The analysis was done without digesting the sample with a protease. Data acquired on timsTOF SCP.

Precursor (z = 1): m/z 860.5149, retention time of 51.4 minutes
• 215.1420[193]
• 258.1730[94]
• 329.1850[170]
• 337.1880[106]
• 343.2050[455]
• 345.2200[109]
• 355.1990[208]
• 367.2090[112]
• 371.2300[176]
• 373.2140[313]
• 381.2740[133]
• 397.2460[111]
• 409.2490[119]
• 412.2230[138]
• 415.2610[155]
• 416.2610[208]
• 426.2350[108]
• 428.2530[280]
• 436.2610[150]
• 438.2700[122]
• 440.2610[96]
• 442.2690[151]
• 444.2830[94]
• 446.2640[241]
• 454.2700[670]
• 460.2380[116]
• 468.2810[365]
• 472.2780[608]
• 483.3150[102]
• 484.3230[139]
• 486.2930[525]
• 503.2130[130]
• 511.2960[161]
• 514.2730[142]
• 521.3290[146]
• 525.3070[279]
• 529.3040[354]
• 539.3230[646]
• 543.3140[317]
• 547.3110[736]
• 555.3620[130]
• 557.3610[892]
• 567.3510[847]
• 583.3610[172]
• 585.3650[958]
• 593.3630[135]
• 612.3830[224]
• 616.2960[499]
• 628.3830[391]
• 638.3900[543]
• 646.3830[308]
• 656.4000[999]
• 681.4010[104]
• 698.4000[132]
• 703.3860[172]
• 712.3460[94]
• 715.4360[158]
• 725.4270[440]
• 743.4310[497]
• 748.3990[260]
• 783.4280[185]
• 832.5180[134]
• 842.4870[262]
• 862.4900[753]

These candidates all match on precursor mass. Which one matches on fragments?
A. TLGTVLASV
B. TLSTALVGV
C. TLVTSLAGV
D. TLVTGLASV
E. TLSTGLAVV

D fits best.

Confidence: 99%
Fragment assignments: 215.1420: b2 | 329.1850: int(GLAS) | 343.2050: int(TGLA) | 371.2300: y4-H2O | 397.2460: b4-H2O | 415.2610: b4 | 428.2530: y5-H2O | 444.2830: a5 | 446.2640: y5 | 454.2700: b5-H2O | 472.2780: b5 | 529.3040: y6-H2O | 547.3110: y6 | 557.3610: a6 | 567.3510: b6-H2O | 585.3650: b6 | 628.3830: y7-H2O | 638.3900: b7-H2O | 646.3830: y7 | 656.4000: b7 | 715.4360: a8 | 725.4270: b8-H2O | 743.4310: b8 | 842.4870: p-H2O